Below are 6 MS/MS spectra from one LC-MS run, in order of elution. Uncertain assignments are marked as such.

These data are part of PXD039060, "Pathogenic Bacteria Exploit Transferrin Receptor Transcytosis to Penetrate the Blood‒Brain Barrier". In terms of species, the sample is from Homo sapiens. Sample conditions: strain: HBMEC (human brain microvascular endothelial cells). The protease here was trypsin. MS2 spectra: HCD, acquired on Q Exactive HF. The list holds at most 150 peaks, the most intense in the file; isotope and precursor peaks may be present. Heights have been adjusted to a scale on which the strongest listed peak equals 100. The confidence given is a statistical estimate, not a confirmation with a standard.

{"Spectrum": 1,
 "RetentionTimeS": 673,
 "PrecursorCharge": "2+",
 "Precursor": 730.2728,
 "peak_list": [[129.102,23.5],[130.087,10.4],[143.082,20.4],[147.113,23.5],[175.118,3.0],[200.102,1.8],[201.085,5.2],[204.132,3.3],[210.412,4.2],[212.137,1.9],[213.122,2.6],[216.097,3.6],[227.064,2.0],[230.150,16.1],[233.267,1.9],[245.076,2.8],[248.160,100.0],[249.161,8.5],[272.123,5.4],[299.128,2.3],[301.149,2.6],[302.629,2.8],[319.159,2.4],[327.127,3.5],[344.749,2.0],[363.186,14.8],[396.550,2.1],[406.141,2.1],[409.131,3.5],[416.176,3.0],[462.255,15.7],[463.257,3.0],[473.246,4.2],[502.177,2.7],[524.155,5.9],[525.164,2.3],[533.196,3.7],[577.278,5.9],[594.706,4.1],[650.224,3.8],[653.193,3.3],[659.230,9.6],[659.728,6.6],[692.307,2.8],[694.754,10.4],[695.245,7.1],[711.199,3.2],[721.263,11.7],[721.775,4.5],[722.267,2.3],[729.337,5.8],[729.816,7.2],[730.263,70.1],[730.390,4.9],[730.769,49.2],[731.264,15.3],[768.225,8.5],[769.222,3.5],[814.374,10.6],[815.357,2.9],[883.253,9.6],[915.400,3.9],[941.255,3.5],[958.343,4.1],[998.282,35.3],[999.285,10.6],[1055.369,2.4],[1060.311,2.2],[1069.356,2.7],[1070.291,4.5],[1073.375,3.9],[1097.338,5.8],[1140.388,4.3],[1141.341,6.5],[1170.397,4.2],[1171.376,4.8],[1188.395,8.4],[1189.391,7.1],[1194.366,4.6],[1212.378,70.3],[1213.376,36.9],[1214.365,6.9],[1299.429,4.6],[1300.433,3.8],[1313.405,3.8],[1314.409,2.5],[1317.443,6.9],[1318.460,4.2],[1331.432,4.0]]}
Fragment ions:
147.113: y1
248.160: y2
363.186: y3
462.255: y4
577.278: y5
692.307: y6
958.343: y8
1073.375: y9
1188.395: y10
594.706: y10++
1317.443: y11
659.230: y11++
694.754: y12++
143.082: b2
272.123: b3
502.177: b5
653.193: b6
768.225: b7
883.253: b8
998.282: b9
1097.338: b10
1212.378: b11
1313.405: b12
129.102: y1-H2O
130.087: y1-NH3
230.150: y2-H2O
1055.369: y9-H2O
1170.397: y10-H2O
1171.376: y10-NH3
1299.429: y11-H2O
650.224: y11-H2O++
1194.366: b11-H2O
1069.356: a10
721.263: precursor-H2O++
730.263: precursor++
201.085: internal AE
227.064: internal ED-H2O
245.076: internal ED
249.161: y2 isotope
463.257: y4 isotope
659.728: y11++ isotope
730.769: precursor++ isotope
731.264: precursor++ 2nd isotope
769.222: b7 isotope
999.285: b9 isotope
1189.391: y10 isotope
1213.376: b11 isotope
1300.433: y11-H2O isotope
1314.409: b12 isotope
Top candidate: AAEDDEDDDVDTK plus a sodium ion in place of a proton (+21.982 Da), site not determined
Confidence: 0.90

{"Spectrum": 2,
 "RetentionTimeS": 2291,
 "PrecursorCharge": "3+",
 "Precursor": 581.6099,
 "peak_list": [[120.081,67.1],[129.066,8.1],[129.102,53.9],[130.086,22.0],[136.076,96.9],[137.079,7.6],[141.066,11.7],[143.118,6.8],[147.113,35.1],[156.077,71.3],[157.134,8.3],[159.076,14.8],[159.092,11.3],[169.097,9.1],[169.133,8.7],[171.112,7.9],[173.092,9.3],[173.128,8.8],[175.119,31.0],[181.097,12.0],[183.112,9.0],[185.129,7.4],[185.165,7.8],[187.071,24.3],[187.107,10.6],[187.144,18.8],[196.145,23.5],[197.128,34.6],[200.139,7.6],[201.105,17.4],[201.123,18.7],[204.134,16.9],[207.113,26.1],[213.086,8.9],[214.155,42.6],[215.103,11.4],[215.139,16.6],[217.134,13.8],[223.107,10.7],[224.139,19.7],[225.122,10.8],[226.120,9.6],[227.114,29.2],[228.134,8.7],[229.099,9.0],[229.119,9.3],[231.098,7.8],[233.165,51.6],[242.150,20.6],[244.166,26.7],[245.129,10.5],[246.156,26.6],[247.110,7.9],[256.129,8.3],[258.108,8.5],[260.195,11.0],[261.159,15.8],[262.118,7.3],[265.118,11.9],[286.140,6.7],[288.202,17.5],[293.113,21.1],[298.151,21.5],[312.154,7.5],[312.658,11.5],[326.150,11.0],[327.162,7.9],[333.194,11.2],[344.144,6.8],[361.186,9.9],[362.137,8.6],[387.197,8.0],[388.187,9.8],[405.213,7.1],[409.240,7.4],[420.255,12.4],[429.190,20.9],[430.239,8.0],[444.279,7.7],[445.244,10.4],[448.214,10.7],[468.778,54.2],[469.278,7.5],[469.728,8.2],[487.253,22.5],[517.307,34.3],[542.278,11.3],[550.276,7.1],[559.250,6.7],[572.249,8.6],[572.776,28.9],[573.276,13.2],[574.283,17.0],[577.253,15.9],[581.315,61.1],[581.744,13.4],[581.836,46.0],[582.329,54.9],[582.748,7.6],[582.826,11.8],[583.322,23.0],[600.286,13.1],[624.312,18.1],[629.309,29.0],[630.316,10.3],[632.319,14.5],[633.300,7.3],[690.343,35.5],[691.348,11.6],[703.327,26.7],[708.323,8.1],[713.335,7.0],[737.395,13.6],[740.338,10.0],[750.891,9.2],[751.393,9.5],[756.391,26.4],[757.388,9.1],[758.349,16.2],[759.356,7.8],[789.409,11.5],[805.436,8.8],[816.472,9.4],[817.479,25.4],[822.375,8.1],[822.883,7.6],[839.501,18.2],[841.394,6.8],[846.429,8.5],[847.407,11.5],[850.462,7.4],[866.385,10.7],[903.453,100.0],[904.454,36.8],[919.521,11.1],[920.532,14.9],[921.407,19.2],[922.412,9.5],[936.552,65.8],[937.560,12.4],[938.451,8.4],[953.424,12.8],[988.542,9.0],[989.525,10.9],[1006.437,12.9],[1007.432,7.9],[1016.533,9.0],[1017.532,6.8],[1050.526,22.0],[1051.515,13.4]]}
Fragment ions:
147.113: y1
204.134: y2
487.253: y5
624.312: y6
312.658: y6++
737.395: y7
600.286: y11++
708.323: y13++
822.375: y15++
215.103: b2
1006.437: b9
129.102: y1-H2O
130.086: y1-NH3
187.107: a2
822.883: y15++ isotope
1007.432: b9 isotope
Top candidate: VDIDTPDIDIHGPEGK, carrying a sodium ion in place of a proton (+21.982 Da) at an undetermined site
Confidence: 0.40

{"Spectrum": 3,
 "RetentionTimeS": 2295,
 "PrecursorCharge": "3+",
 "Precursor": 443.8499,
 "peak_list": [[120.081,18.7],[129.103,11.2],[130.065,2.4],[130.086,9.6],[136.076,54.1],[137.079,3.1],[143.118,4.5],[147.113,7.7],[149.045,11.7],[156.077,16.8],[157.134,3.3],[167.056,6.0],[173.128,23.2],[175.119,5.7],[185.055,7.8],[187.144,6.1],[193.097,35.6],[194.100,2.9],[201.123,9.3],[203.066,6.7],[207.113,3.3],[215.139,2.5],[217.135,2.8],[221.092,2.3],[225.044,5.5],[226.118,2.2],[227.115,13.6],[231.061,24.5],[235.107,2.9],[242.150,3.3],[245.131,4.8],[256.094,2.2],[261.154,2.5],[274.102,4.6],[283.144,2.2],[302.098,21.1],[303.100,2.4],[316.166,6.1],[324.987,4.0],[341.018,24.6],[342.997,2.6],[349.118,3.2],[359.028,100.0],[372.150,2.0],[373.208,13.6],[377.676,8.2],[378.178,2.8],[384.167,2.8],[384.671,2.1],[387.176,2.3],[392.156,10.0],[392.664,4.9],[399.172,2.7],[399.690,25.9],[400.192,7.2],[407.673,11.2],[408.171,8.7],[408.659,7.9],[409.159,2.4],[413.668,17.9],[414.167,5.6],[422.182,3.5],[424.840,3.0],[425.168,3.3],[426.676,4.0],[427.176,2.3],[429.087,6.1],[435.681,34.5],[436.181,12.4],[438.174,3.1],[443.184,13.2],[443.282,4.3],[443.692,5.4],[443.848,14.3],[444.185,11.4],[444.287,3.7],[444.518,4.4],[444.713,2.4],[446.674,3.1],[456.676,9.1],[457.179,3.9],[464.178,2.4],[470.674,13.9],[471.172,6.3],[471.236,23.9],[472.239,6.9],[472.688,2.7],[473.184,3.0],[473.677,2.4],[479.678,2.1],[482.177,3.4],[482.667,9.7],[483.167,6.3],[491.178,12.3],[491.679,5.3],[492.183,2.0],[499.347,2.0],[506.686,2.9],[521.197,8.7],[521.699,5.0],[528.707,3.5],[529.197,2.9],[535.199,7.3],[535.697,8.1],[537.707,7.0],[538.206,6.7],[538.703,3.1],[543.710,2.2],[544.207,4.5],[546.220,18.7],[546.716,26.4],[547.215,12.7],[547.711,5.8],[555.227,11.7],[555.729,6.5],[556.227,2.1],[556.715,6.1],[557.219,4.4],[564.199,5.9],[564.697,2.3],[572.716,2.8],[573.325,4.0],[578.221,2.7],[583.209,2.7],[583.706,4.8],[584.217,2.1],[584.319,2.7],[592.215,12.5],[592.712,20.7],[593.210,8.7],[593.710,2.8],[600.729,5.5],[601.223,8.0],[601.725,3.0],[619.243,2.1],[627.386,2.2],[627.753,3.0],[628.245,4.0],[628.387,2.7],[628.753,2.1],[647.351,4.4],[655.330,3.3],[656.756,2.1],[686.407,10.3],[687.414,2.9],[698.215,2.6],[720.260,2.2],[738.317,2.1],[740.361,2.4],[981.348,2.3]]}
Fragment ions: no ion series assigned
Top candidate: unassigned

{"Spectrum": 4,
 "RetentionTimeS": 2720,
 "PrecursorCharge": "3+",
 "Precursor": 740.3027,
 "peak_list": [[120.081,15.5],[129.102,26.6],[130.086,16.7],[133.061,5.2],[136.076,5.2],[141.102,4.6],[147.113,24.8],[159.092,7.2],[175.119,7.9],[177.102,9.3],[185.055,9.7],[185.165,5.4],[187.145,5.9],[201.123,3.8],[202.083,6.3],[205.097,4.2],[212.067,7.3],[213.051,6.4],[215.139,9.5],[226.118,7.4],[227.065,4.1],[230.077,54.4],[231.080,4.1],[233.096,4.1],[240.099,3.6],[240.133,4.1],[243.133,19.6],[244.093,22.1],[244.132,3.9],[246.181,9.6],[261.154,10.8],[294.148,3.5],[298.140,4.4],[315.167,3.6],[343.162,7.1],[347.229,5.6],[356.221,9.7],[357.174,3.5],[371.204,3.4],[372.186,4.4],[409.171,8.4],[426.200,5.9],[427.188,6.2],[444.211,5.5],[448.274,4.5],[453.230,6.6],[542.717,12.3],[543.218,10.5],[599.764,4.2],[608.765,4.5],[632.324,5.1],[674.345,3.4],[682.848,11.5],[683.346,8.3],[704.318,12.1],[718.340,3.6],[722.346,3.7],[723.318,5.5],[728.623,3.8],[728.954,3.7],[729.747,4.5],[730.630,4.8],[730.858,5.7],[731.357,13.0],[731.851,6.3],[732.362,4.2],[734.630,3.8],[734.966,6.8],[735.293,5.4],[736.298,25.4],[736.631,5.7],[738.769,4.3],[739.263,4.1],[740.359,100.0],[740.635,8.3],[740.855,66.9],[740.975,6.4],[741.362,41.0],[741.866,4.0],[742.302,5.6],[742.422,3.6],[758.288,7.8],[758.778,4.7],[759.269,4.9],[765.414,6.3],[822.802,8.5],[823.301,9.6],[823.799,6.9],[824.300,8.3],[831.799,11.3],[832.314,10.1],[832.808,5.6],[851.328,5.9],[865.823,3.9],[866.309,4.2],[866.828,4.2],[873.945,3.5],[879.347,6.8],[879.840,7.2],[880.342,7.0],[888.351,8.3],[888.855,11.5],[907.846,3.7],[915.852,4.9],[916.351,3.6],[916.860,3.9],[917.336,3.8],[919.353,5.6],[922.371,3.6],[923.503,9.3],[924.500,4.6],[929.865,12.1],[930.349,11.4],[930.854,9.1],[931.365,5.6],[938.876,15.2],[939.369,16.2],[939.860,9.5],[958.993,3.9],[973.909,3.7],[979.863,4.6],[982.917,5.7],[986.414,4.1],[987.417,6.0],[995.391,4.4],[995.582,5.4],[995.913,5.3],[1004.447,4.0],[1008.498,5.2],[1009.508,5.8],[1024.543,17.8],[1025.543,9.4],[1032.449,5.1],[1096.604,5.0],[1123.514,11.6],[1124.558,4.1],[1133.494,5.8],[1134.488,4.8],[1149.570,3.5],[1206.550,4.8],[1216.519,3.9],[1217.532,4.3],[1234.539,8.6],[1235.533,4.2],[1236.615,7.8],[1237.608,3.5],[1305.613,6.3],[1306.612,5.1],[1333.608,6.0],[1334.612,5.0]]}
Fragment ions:
147.113: y1
261.154: y2
704.318: y6
1004.447: y9
831.799: y14++
888.351: y15++
938.876: y16++
230.077: b2
343.162: b3
444.211: b4
129.102: y1-H2O
130.086: y1-NH3
244.132: y2-NH3
371.204: y3-H2O
372.186: y3-NH3
986.414: y9-H2O
987.417: y9-NH3
729.747: y13-H2O++
822.802: y14-H2O++
823.301: y14-NH3++
879.347: y15-H2O++
929.865: y16-H2O++
930.349: y16-NH3++
212.067: b2-H2O
213.051: b2-NH3
426.200: b4-H2O
427.188: b4-NH3
202.083: a2
315.167: a3
159.092: imm. W
231.080: b2 isotope
823.799: y14-NH3++ isotope
824.300: y14-NH3++ 2nd isotope
888.855: y15++ isotope
930.854: y16-NH3++ isotope
Top candidate: DNLTLWTSDMQGDGEEQNK, carrying a calcium ion in place of two protons (+37.947 Da) at an undetermined site
Confidence: 0.40

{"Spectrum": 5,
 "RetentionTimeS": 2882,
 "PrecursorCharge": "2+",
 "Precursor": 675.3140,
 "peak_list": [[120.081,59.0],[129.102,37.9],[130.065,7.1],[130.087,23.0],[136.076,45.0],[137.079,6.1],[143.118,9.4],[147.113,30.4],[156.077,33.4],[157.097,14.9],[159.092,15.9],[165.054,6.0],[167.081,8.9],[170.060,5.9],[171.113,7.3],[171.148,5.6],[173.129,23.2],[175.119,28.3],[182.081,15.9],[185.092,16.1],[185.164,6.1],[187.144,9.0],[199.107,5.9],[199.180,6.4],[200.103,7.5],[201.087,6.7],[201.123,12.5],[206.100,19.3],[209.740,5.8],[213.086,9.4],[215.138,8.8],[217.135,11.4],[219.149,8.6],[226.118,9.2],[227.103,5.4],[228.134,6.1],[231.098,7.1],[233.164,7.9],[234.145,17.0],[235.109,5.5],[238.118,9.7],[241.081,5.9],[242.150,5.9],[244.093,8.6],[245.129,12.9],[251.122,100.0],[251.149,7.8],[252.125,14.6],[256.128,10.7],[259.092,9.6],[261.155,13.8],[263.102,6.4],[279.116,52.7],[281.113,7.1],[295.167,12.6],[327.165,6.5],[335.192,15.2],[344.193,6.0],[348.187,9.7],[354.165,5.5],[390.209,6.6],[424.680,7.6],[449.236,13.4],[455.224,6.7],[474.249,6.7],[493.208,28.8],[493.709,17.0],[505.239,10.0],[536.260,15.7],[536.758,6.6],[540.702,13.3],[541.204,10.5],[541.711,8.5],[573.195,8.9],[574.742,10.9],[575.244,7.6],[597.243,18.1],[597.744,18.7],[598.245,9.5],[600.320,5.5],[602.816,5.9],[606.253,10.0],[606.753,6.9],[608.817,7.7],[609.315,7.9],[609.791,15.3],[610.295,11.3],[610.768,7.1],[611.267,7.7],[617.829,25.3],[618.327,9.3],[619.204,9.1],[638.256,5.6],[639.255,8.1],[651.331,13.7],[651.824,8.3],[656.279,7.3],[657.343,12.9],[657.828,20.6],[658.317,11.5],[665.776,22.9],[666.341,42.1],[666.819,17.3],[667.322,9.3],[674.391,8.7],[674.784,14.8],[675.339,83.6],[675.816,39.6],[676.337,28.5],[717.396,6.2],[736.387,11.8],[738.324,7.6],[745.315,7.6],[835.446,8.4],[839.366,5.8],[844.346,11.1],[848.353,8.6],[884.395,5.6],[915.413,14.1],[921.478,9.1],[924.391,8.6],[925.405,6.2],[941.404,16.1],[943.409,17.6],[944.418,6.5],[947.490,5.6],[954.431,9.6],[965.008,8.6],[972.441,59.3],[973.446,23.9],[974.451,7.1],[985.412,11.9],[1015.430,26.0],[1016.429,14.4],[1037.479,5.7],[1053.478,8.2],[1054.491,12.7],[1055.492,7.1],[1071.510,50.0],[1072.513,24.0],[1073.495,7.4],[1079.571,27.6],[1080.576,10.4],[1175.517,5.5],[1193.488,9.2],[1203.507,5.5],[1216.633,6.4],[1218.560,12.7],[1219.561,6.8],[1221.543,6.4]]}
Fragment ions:
147.113: y1
234.145: y2
335.192: y3
745.315: y6
915.413: y8
972.441: y9
1071.510: y10
536.260: y10++
609.791: y11++
279.116: b2
1015.430: b9
1203.507: b11
129.102: y1-H2O
130.087: y1-NH3
954.431: y9-H2O
1054.491: y10-NH3
251.122: a2
1175.517: a11
228.134: internal GGL
120.081: imm. F
159.092: imm. W
252.125: a2 isotope
536.758: y10++ isotope
610.295: y11++ isotope
973.446: y9 isotope
974.451: y9 2nd isotope
1016.429: b9 isotope
1055.492: y10-NH3 isotope
1072.513: y10 isotope
Top candidate: MFVGGLSWDTSK with a sodium ion in place of a proton (+21.982 Da) (unlocalised)
Confidence: 0.90

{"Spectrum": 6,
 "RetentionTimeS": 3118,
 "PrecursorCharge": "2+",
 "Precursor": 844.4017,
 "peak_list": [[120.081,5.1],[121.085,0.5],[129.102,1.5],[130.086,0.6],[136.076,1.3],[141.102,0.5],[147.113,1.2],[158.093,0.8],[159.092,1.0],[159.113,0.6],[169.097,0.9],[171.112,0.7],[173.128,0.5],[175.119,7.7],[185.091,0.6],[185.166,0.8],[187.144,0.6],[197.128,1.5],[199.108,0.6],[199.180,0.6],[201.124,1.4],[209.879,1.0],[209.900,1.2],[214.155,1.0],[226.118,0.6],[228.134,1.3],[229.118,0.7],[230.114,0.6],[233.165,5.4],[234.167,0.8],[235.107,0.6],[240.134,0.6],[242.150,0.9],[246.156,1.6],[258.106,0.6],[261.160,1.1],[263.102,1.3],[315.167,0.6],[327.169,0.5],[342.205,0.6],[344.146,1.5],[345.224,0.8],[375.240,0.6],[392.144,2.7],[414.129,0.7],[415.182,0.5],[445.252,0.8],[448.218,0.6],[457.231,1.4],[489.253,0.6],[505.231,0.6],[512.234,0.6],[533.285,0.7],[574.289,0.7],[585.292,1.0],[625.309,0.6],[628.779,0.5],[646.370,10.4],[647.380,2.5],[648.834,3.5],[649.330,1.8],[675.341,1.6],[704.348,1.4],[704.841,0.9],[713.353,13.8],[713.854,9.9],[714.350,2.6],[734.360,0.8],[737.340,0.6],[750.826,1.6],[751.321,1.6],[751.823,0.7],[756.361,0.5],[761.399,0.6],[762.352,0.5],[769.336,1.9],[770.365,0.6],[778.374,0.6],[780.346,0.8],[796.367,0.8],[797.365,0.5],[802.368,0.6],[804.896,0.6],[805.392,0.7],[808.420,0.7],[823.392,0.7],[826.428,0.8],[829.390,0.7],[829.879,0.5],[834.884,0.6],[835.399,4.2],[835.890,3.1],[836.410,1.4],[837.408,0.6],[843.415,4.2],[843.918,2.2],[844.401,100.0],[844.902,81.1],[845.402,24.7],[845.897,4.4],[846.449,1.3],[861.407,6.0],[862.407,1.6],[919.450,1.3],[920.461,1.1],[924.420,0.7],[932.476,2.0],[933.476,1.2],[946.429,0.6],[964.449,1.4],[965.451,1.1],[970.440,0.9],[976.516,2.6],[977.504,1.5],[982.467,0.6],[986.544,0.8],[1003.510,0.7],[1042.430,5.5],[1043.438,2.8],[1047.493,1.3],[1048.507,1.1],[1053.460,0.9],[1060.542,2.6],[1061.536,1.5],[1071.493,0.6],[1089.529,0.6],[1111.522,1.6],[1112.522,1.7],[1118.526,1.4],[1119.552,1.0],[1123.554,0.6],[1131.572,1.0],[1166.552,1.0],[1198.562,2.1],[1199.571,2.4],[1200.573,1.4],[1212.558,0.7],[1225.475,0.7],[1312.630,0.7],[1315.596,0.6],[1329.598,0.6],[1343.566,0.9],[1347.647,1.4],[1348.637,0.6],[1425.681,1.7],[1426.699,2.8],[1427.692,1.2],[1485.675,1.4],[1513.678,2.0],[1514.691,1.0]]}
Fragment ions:
175.119: y1
246.156: y2
345.224: y3
646.370: y6
761.399: y7
648.834: y12++
1425.681: y13
713.353: y13++
263.102: b2
392.144: b3
505.231: b4
769.336: b6
1042.430: b9
1212.558: b11
1343.566: b12
1513.678: b14
158.093: y1-NH3
1053.460: y10-NH3
1166.552: y11-NH3
704.348: y13-H2O++
704.841: y13-NH3++
762.352: y14-NH3++
751.321: b6-H2O
235.107: a2
835.399: precursor-H2O++
835.890: precursor-NH3++
844.401: precursor++
171.112: internal GI
120.081: imm. F
121.085: imm. F isotope
649.330: y12++ isotope
713.854: y13++ isotope
714.350: y13++ 2nd isotope
844.902: precursor++ isotope
845.402: precursor++ 2nd isotope
845.897: precursor++ 3rd isotope
1043.438: b9 isotope
1514.691: b14 isotope
Top candidate: FDEILEASDGIMVAR and a sodium ion in place of a proton (+21.982 Da), position not fixed by the fragments
Confidence: 0.90